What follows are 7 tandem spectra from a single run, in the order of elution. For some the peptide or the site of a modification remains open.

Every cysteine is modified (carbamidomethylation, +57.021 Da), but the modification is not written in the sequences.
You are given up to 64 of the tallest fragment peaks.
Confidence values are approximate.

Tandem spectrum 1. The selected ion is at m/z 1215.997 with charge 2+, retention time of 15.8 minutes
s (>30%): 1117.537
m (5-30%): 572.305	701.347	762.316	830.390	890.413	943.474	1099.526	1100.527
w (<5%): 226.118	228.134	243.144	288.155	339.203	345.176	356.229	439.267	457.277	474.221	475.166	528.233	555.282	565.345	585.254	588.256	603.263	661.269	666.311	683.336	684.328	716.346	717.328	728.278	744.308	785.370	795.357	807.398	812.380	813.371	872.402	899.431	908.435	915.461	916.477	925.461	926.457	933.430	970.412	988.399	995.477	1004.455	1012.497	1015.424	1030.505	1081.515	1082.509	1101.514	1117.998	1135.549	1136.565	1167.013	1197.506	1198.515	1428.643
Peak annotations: {"y8+": 933.430, "y5-NH3+": 603.263, "y14-H3PO4+": 1428.643, "b9-H3PO4+": 807.398, "prec-H3PO4++": 1167.013}
Assignment: LAAGAES(+79.97)PQPASGNS(+79.97)PSEDDRSK
Estimated confidence: low
Also possible: LAAGAES(+79.97)PQPAS(+79.97)GNSPSEDDRSK [very low]
The site of the modification is ambiguous.

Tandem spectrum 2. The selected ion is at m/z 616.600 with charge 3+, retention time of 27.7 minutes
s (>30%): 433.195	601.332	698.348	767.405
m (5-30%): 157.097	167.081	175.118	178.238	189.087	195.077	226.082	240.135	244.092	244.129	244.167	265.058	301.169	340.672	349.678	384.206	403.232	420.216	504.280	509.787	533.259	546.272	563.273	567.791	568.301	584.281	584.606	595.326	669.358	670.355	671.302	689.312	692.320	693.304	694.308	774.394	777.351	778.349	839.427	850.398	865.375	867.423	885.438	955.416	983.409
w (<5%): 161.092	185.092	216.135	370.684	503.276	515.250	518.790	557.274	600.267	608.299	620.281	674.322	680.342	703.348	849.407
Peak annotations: {"y1+": 175.118, "y3+": 403.232, "y4+": 504.280, "y5+": 601.332, "y5++": 301.169, "y7+": 865.375, "y7++": 433.195, "b2+": 189.087, "b5+": 533.259, "b6+": 620.281, "b9+": 983.409, "y4-NH3++": 244.129, "y6-H3PO4+": 670.355, "y7-H3PO4+": 767.405, "y7-H3PO4++": 384.206, "b5-H2O+": 515.250, "b7-H3PO4+": 689.312, "b9-H3PO4+": 885.438, "a2+": 161.092, "a9+": 955.416, "int. SK": 216.135, "int. S(+79.97)P": 265.058}
Assignment: TSSKESS(+79.97)PVPS(+79.97)PTLDR
Estimated confidence: fairly high
Also possible: TSSKES(+79.97)SPVPS(+79.97)PTLDR [very low]
The site of the modification is ambiguous.

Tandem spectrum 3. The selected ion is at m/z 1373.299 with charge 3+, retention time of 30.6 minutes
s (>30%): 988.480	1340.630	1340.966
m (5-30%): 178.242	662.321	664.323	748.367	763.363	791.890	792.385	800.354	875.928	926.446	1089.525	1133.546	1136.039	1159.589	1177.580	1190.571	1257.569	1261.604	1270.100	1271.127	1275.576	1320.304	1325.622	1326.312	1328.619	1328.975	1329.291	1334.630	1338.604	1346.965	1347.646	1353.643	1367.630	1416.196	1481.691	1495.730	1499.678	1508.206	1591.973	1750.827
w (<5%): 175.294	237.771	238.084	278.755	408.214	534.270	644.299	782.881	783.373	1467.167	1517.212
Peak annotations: {"y5+": 534.270, "y6+": 662.321, "y7+": 763.363, "y9+": 988.480, "y10+": 1089.525, "y11+": 1190.571, "y12++": 664.323, "y14+": 1495.730, "y14++": 748.367, "y15++": 791.890, "y17+": 1750.827, "y17++": 875.928, "y18++": 926.446, "y25++": 1270.100, "y6-H2O+": 644.299, "y15-H2O++": 782.881, "y15-NH3++": 783.373, "y25-NH3++": 1261.604, "y26-NH3++": 1325.622, "b7-H3PO4+": 800.354, "b12-H3PO4+": 1353.643, "b13-H3PO4+": 1481.691, "prec-H3PO4+++": 1340.630, "prec-NH3+++": 1367.630, "y15++ isotope": 792.385, "prec-H3PO4+++ isotope": 1340.966}
Assignment: T(+79.97)QSEESRPQSLQQPATSTTETPASPAHTTPQTQNTSGR
Estimated confidence: very low
Also possible: TQS(+79.97)EESRPQSLQQPATSTTETPASPAHTTPQTQNTSGR [very low]; TQSEES(+79.97)RPQSLQQPATSTTETPASPAHTTPQTQNTSGR [very low]; TQSEESRPQS(+79.97)LQQPATSTTETPASPAHTTPQTQNTSGR [very low]
The site of the modification is ambiguous.

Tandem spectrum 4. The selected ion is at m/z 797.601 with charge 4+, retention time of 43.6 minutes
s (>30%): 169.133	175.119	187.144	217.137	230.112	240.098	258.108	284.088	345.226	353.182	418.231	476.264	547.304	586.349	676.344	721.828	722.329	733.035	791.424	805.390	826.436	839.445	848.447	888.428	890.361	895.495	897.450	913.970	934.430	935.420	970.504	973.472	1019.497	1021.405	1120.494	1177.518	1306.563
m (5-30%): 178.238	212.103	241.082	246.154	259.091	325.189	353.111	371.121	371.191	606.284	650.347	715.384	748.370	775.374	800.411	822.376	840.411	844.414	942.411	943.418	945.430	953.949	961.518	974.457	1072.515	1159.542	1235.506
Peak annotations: {"y1+": 175.119, "y2+": 246.154, "y3+": 345.226, "y4+": 476.264, "y5+": 547.304, "y6+": 676.344, "y7+": 805.390, "y8+": 934.430, "y10+": 1120.494, "y11+": 1177.518, "y12+": 1306.563, "b8-H2O+": 942.411, "a2+": 217.137, "b8-H2O+ isotope": 943.418}
Assignment: LMKPPS(+79.97)PEHQSPDTQQEGGEEEEAMVAR
Estimated confidence: medium
Also possible: LMKPPSPEHQS(+79.97)PDTQQEGGEEEEAMVAR [very low]
The site of the modification is ambiguous.

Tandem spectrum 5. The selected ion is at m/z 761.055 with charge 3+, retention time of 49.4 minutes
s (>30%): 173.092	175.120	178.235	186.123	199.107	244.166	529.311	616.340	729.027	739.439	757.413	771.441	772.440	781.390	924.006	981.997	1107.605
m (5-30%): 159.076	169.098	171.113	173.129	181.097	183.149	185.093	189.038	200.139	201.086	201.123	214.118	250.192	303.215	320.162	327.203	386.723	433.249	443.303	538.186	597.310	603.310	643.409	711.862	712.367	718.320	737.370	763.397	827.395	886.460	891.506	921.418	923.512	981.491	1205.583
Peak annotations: {"y2+": 303.215, "y4+": 529.311, "y6+": 739.439, "y10+": 1205.583, "y10++": 603.310, "y17++": 981.491, "b2+": 173.092, "b3+": 320.162, "y10-H3PO4+": 1107.605, "y17++ isotope": 981.997}
Assignment: TAFPSKLETTPTTS(+79.97)PLPERK
Estimated confidence: medium
Also possible: TAFPSKLETTPTT(+79.97)SPLPERK [very low]
The site of the modification is ambiguous.

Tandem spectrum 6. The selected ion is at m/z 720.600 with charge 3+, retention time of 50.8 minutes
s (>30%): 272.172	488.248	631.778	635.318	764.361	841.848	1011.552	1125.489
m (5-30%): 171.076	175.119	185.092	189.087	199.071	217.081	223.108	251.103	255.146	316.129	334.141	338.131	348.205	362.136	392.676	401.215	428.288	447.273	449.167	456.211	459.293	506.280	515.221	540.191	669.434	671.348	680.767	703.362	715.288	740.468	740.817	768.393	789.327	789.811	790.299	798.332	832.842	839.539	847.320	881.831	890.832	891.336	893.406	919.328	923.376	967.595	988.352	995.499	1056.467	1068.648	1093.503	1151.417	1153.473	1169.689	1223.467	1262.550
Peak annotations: {"y1+": 175.119, "y2+": 272.172, "y3+": 401.215, "y4+": 488.248, "y5+": 635.318, "y6+": 764.361, "y7+": 893.406, "y8+": 1056.467, "y9+": 1223.467, "y10++": 680.767, "y12++": 789.811, "y13++": 847.320, "y14++": 890.832, "b2+": 217.081, "y2-NH3+": 255.146, "y9-H3PO4+": 1125.489, "y10-H3PO4+": 1262.550, "y10-H3PO4++": 631.778, "y12-H3PO4++": 740.817, "y13-H3PO4++": 798.332, "y14-H3PO4++": 841.848, "y14-H2O++": 881.831, "y15-H3PO4++": 923.376, "b2-H2O+": 199.071, "b3-H2O+": 362.136, "b4-H2O+": 449.167, "b8-H2O+": 919.328, "a2+": 189.087, "int. SY-CO": 223.108, "int. SY": 251.103, "y14++ isotope": 891.336}
Assignment: ESYSDSMHS(+79.97)YEEFSEPR
Estimated confidence: high
Also possible: -
Probable second peptide in the scan: GDVTTQVALQPALK [z=2] - y4+ 428.288, y6+ 669.434, y7+ 740.468, y8+ 839.539, y9+ 967.595, y10+ 1068.648, y11+ 1169.689

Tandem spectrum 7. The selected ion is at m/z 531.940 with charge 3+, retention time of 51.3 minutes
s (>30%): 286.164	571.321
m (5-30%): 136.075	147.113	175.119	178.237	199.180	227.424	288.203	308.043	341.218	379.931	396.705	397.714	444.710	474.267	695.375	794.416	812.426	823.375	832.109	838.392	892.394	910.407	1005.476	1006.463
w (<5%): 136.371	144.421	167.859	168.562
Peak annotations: {"y1+": 175.119, "y2+": 288.203, "y4+": 474.267, "y5+": 571.321, "y5++": 286.164, "b7+": 823.375, "b8+": 910.407, "b8-H3PO4+": 812.426, "b8-H2O+": 892.394, "b9-H2O+": 1005.476, "b9-NH3+": 1006.463, "a2+": 199.180}
Assignment: LLRSS(+79.97)ADSLPGELR
Estimated confidence: low
Also possible: LLRS(+79.97)SADSLPGELR [low]
The site of the modification is ambiguous.

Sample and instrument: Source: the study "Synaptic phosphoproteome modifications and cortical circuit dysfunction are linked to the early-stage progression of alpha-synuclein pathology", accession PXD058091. Sample from Mus musculus. Sample conditions: strain: C57; material: sensorimotor cortex homogenate; treatment: monomeric alpha-synuclein (control); time: 3 months post-injection; extract: phosphopeptide enrichment (PolyMAC). The enzyme used for digestion was trypsin. For these measurements the instrument was Orbitrap Fusion Lumos and fragmentation was done by HCD.